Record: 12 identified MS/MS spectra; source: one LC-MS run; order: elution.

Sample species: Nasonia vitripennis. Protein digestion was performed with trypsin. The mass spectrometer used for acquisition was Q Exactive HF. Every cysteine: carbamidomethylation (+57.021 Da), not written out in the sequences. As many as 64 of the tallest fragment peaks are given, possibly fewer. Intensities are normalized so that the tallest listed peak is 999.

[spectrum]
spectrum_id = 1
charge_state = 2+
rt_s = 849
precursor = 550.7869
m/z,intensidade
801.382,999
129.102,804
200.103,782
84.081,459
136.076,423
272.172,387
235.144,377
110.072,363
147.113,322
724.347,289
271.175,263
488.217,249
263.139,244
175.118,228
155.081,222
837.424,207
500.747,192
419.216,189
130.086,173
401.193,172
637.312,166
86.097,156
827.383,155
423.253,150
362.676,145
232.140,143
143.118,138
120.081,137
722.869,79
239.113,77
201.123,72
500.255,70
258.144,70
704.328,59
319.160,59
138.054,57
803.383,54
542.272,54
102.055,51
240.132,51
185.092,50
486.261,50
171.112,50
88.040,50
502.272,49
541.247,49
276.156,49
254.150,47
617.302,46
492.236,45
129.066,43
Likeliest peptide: VYLSHNNPR at M+1 (99%)
Elemental formula: C48H74N16O14
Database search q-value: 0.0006
Protein match: Flavin-containing monooxygenase (100119771, A0A7M7G497)
Residues whose order the peaks leave open: none
What each peak is: 86.097 immonium L/I, 110.072 immonium H, 136.076 immonium Y, 175.118 y1, 235.144 a2, 263.139 b2, 272.172 y2, 319.160 y5²⁺, 362.676 y6²⁺, 419.216 y7²⁺, 492.236 y8-NH3²⁺, 500.255 y4, 500.747 y8²⁺, 637.312 y5, 724.347 y6, 837.424 y7

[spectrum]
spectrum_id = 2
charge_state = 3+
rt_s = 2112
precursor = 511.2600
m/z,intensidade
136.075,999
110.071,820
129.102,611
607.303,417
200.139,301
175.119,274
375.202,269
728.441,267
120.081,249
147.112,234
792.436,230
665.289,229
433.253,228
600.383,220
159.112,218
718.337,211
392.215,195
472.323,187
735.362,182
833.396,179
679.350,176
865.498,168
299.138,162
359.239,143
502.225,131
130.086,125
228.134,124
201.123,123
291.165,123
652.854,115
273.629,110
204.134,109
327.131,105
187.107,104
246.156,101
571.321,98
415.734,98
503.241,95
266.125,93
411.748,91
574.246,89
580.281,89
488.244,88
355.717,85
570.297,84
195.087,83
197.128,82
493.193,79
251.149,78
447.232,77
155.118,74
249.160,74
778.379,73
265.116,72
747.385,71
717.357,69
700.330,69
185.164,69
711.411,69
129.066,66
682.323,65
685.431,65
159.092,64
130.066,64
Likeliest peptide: QFKDYLQSQTSGK at M+2 (99%)
Elemental formula: C67H104N18O23
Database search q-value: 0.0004
Protein match: G domain-containing protein (107980959, A0A7M7J2Y3)
Residues whose order the peaks leave open: Q1-Y5, S8-Q9
What each peak is: 120.081 immonium F, 129.102 y1-H2O, 130.086 y1-NH3, 136.075 immonium Y, 147.112 y1, 187.107 y2-NH3, 204.134 y2, 291.165 y3, 392.215 y4, 502.225 b4-NH3, 503.241 y5-NH3, 607.303 y6, 665.289 b5-NH3, 682.323 b5, 717.357 y7-H2O, 718.337 y7-NH3, 735.362 y7, 778.379 b6-NH3

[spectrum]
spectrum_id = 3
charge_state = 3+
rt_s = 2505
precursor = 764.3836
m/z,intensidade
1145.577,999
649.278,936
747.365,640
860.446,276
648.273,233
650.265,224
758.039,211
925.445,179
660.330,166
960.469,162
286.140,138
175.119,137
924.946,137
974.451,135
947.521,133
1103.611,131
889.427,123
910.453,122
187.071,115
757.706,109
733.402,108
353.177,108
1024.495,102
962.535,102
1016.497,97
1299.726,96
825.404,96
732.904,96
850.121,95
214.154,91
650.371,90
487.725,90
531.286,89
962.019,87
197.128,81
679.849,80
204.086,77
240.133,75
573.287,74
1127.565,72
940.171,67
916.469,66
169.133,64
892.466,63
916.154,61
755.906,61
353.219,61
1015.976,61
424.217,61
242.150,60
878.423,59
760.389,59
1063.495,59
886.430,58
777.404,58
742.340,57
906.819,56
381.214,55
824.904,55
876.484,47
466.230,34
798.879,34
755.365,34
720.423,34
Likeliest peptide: QLQAAEEAGNVEDVDKFNRR at M+2 (90%)
Elemental formula: C95H153N31O35
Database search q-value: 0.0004
Protein match: Flap endonuclease 1 (100114897, A0A7M7G5D1)
Residues whose order the peaks leave open: Q1-L2, A8-D15, K16-R19
What each peak is: 175.119 y1, 214.154 a2, 242.150 b2, 353.177 b3-NH3, 424.217 b4-NH3, 720.423 y5, 757.706 precursor-H2O³⁺, 758.039 precursor-NH3³⁺, 760.389 y13²⁺, 824.904 y14²⁺, 825.404 y14²⁺ M+1, 889.427 y15²⁺, 924.946 y16²⁺, 925.445 y16²⁺ M+1, 960.469 y17²⁺, 1015.976 y18-NH3²⁺, 1024.495 y18²⁺

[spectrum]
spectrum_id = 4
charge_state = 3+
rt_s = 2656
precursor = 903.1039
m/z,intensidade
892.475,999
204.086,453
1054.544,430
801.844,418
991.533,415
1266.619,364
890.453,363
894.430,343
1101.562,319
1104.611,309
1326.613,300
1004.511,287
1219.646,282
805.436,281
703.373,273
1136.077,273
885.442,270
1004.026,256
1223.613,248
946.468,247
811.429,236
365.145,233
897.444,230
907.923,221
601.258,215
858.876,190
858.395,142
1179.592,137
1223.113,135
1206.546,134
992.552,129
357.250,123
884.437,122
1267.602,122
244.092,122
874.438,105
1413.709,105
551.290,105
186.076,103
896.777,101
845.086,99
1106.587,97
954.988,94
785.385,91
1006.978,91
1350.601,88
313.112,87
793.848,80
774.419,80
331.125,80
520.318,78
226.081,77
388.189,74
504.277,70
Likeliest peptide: SSSSSYTVQHAASGHDLVSSTIVTER at M+1 (99%)
Elemental formula: C112H180N34O44
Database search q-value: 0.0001
Residues whose order the peaks leave open: V8-Q9, H10-A12, S20-I22, V23-E25
What each peak is: 244.092 b3-H2O, 331.125 b4-H2O, 388.189 y3-NH3, 504.277 y4, 801.844 b16²⁺, 805.436 y7, 858.395 b17²⁺, 890.453 y17²⁺, 892.475 y8, 896.777 precursor-H2O³⁺, 907.923 b18²⁺, 991.533 y9, 1004.026 y19²⁺, 1054.544 y20²⁺, 1104.611 y10, 1136.077 y21²⁺, 1179.592 y22²⁺, 1206.546 b12, 1219.646 y11, 1223.113 y23²⁺, 1223.613 y23²⁺ M+1, 1266.619 b25²⁺, 1350.601 b14, 1413.709 y13

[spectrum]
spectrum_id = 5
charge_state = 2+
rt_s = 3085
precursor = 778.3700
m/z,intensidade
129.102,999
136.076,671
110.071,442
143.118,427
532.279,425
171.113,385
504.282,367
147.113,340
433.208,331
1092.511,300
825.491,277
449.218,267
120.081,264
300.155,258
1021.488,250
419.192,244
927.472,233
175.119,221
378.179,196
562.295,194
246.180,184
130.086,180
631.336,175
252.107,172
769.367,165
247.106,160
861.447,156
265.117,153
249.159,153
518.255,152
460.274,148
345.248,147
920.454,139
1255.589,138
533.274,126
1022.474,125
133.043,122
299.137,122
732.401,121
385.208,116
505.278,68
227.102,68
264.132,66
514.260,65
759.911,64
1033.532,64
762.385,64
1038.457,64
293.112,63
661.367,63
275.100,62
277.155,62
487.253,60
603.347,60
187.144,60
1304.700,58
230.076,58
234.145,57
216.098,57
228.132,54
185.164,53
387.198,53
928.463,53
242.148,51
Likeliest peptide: AVEYACEAVIACAK at M+1 (99%)
Elemental formula: C66H107N17O22S2
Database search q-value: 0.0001
Protein match: DhaK domain-containing protein (100123073, A0A7M7H8B0)
Residues whose order the peaks leave open: A1-V2, C12-A13
What each peak is: 129.102 y1-H2O, 130.086 y1-NH3, 133.043 immonium C(cam), 136.076 immonium Y, 143.118 a2, 147.113 y1, 171.113 b2, 300.155 b3, 378.179 y3, 449.218 y4, 562.295 y5, 661.367 y6, 732.401 y7, 769.367 precursor-NH3²⁺, 861.447 y8, 1021.488 y9, 1092.511 y10, 1255.589 y11

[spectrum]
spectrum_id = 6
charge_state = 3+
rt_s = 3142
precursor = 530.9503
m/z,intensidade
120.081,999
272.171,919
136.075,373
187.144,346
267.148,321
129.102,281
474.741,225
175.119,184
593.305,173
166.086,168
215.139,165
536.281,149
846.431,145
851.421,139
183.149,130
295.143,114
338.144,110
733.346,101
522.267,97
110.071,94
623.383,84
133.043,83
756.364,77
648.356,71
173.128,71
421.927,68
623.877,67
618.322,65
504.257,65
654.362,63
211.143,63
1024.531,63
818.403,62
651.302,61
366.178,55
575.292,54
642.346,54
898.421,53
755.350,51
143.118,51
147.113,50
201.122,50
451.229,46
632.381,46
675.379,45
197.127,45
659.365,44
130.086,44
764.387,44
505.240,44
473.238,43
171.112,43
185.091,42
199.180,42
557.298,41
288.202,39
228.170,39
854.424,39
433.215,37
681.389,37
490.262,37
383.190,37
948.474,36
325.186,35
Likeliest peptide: FFAVVKDEPAVDPR at M+1 (99%)
Elemental formula: C74H112N18O21
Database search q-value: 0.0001
Residues whose order the peaks leave open: V4-K6, D7-E8, A10-D12
What each peak is: 120.081 immonium F, 175.119 y1, 267.148 a2, 272.171 y2, 295.143 b2, 366.178 b3, 383.190 PAVD internal, 557.298 y5, 648.356 y12²⁺, 654.362 y6, 675.379 b6-NH3, 898.421 y8

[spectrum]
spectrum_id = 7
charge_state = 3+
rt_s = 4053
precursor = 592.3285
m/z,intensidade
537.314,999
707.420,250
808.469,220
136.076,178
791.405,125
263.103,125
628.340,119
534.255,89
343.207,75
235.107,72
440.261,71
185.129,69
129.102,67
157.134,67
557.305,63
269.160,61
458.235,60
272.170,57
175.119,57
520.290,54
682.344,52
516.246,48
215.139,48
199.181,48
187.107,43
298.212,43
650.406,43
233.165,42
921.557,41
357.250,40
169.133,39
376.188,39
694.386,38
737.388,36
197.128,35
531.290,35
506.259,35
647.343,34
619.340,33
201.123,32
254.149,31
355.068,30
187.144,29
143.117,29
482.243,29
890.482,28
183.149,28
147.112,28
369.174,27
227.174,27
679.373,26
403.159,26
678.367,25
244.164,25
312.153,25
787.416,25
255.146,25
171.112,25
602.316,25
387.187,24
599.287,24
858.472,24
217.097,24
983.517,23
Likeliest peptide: AIIISGGPSSVYAVDAPR at M+2 (99%)
Elemental formula: C79H129N21O25
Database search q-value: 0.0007
Protein match: GMP synthase (glutamine-hydrolyzing) (A0A7M7QSJ6)
Residues whose order the peaks leave open: A1-I2, I4-S10
What each peak is: 136.076 immonium Y, 157.134 a2, 175.119 y1, 185.129 b2, 255.146 y2-NH3, 272.170 y2, 298.212 b3, 343.207 y3, 458.235 y4, 534.255 PSSVY internal, 557.305 y5, 628.340 y6, 791.405 y7, 890.482 y8

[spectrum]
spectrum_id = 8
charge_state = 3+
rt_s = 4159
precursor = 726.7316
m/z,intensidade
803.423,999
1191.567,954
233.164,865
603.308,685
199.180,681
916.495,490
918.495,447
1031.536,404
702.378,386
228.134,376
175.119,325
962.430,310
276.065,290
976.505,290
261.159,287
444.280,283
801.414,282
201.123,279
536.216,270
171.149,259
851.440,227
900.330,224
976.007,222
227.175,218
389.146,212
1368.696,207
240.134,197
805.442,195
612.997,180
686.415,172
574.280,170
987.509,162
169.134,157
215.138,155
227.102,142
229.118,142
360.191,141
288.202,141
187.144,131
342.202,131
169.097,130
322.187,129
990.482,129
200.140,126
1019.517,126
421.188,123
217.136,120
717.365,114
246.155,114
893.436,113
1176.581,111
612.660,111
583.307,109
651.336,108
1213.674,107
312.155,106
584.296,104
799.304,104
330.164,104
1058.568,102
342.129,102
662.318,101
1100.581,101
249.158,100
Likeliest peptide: IIDPEKIFYDEKIEPTVK at M+1 (85%)
Elemental formula: C102H161N21O31
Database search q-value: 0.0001
Protein match: N-acetylglucosamine-6-phosphate deacetylase (A0A7M7Q8L4)
Residues whose order the peaks leave open: P4-E5, K6-I7, F8-Y9, D10-K12, I13-E14, P15-K18
What each peak is: 199.180 a2, 227.175 b2, 342.202 b3, 444.280 y4, 612.660 y15³⁺, 612.997 y15³⁺ M+1, 686.415 y6, 805.442 y13²⁺, 918.495 y15²⁺, 976.007 y16²⁺, 976.505 y16²⁺ M+1, 1058.568 y9, 1368.696 y11

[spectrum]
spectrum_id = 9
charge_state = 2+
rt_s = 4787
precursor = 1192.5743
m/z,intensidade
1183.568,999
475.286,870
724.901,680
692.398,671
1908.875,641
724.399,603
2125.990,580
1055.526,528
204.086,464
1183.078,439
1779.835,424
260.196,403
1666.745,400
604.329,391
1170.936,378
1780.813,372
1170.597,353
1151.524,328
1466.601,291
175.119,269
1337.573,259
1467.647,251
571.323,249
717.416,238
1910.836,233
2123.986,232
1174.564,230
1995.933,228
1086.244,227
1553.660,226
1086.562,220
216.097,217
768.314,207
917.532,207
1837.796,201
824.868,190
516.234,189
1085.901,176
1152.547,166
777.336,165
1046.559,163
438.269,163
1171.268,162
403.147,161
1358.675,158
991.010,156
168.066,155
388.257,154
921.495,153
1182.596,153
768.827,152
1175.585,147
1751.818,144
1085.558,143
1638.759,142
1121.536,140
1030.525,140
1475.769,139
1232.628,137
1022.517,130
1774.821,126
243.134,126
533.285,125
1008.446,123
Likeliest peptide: SADELMNFSRGEESLLESQIK at M+1 (99%)
Elemental formula: C100H163N27O38S
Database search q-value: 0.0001
Protein match: T-complex protein 1 subunit theta (100116313, A0A7M7J578)
Residues whose order the peaks leave open: S1-D3, M6-F8, S9-R10, G11-E12, I20-K21
What each peak is: 216.097 SQ internal, 243.134 EL internal, 260.196 y2, 388.257 y3, 403.147 b4, 475.286 y4, 516.234 b5, 604.329 y5, 717.416 y6, 768.314 b14-H2O²⁺, 768.827 b14-NH3²⁺, 777.336 b14²⁺, 824.868 b15-H2O²⁺, 917.532 y8, 991.010 y17²⁺, 1046.559 y9, 1055.526 y18²⁺, 1151.524 b10, 1183.078 precursor-H2O²⁺, 1183.568 precursor-NH3²⁺, 1232.628 y11, 1337.573 b12, 1466.601 b13, 1475.769 y13, 1553.660 b14, 1666.745 b15, 1779.835 b16, 1908.875 b17, 1995.933 b18, 2123.986 b19

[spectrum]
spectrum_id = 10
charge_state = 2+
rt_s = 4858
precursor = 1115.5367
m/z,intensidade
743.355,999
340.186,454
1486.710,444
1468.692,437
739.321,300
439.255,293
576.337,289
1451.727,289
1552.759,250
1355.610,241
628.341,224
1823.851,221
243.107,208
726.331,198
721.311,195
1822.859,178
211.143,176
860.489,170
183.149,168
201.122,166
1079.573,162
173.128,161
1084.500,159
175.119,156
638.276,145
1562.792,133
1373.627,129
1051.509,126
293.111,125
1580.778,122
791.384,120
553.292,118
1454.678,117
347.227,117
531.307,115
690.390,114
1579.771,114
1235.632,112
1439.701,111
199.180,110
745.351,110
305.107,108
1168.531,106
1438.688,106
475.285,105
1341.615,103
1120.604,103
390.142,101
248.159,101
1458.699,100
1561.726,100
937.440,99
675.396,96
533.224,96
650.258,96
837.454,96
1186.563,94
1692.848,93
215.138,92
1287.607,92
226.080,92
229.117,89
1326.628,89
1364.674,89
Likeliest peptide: HEELETPTFTTSIPIEVNGD at M+1 (90%)
Elemental formula: C97H149N23O37
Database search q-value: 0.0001
Protein match: CLIC N-terminal domain-containing protein (100116483, A0A7M7G2X0)
Residues whose order the peaks leave open: H1-E5, P7-T8, T10-S12, P14-I15, E16-V17, N18-D20
What each peak is: 305.107 y3, 340.186 PIE internal, 439.255 PIEV internal, 533.224 y5, 638.276 b5, 721.311 b6-H2O, 726.331 y7-NH3, 739.321 b6, 743.355 y7, 937.440 b8, 1084.500 b9, 1355.610 b12-H2O, 1373.627 b12, 1468.692 b13-H2O, 1486.710 b13

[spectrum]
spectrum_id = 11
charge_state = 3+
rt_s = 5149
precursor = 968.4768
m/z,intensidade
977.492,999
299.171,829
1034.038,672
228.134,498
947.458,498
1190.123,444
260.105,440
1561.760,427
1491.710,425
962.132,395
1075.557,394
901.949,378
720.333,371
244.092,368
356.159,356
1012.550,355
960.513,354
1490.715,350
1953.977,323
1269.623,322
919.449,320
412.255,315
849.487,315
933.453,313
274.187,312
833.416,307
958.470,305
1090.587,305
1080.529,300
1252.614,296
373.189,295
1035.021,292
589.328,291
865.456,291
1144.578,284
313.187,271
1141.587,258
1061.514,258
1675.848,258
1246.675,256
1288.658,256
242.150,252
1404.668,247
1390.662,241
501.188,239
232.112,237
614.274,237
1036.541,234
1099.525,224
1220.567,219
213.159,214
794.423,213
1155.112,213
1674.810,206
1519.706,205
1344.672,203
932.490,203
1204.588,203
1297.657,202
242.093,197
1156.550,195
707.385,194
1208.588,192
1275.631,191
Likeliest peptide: NEEQLKELDGIIEDAEKNLGEMEVR at M+2 (99%)
Elemental formula: C121H201N33O47S
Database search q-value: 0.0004
Protein match: 26S proteasome non-ATPase regulatory subunit 6 (100123673, A0A7M7LK01)
Residues whose order the peaks leave open: N1-E2, E3-Q4, E7-D9, G20-E23, V24-R25
What each peak is: 244.092 b2, 274.187 y2, 501.188 b4, 614.274 b5, 720.333 y6, 833.416 y7, 901.949 y16²⁺, 947.458 y8, 962.132 precursor-NH3³⁺, 1035.021 b18²⁺, 1075.557 y9, 1080.529 y19²⁺, 1099.525 b9, 1144.578 y20²⁺, 1156.550 b10, 1204.588 y10, 1252.614 b11-NH3, 1269.623 b11, 1275.631 y11, 1390.662 y12, 1519.706 y13

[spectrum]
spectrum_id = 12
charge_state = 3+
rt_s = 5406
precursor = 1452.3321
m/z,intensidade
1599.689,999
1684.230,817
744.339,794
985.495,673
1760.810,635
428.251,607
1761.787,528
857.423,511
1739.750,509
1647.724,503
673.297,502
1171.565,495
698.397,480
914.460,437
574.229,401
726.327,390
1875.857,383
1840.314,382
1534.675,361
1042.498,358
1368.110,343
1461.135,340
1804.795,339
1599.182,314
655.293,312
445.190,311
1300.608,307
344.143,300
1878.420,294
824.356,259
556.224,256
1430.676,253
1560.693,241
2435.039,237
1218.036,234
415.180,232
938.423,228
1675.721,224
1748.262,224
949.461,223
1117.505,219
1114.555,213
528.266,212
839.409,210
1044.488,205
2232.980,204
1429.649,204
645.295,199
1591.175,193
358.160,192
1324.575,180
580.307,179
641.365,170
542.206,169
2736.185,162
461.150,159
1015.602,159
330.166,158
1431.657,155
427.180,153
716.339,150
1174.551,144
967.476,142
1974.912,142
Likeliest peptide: SEIDEVALQGIEFWSNVSDEEVDLSMEEGEASEGGRPPSK at M+3 (99%)
Elemental formula: C184H283N47O73S
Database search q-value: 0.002
Residues whose order the peaks leave open: S1-I3, N16-V17, S18-D19, E30-A31, S32-E33, G35-R36, P37-K40
What each peak is: 330.166 b3, 344.143 DEV internal, 358.160 EID internal, 415.180 DEVA internal, 427.180 b4-H2O, 428.251 y4, 445.190 b4, 461.150 SDEE internal, 556.224 b5-H2O, 574.229 b5, 641.365 y6, 655.293 b6-H2O, 673.297 b6, 698.397 y7, 716.339 a7, 726.327 b7-H2O, 744.339 b7, 824.356 y16²⁺, 839.409 b8-H2O, 857.423 b8, 914.460 y9, 938.423 y18²⁺, 967.476 b9-H2O, 985.495 b9, 1042.498 b10, 1114.555 y11, 1171.565 y12, 1218.036 y23²⁺, 1300.608 y13, 1324.575 y25²⁺, 1368.110 y26²⁺, 1429.649 y14, 1461.135 y27²⁺, 1534.675 y28²⁺, 1560.693 y15, 1599.182 y29²⁺, 1599.689 y29²⁺ M+1, 1647.724 y16, 1675.721 y31-NH3²⁺, 1684.230 y31²⁺, 1739.750 y32-NH3²⁺, 1748.262 y32²⁺, 1760.810 y17, 1804.795 y33²⁺, 1840.314 y34²⁺, 1875.857 y18, 1974.912 y19, 2232.980 y21, 2435.039 y23